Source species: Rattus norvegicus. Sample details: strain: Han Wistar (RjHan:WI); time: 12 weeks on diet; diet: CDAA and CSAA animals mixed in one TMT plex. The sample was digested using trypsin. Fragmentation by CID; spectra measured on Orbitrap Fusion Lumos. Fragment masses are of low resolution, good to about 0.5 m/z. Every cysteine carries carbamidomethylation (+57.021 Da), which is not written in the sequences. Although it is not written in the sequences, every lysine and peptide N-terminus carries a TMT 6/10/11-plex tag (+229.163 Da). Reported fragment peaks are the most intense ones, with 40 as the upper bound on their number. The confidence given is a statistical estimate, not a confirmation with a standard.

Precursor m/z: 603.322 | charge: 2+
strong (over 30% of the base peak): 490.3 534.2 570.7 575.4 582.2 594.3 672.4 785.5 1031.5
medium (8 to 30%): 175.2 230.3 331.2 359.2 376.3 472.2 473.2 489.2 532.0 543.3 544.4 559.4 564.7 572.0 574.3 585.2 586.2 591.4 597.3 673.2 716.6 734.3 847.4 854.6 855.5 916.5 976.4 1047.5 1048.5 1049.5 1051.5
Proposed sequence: ELAELMDR (confidence 99%)
Mods: only the fixed ones
Molecular formula: C48[13C]4H89N12[15N]O17S
Theoretical neutral mass: 1204.6325 Da
Bond coverage: 7 of 7
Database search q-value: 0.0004
Observed mass: 1204.629 Da
Residues whose order the peaks leave open: none
Peak annotations:
175.2  y1
331.2  a1
359.2  b1
472.2  b2
534.2  y4
543.3  b3
594.3  p-H2O(2+)
672.4  b4
673.2  b4 M+1
734.3  y6
785.5  b5
847.4  y7
916.5  b6
1031.5  b7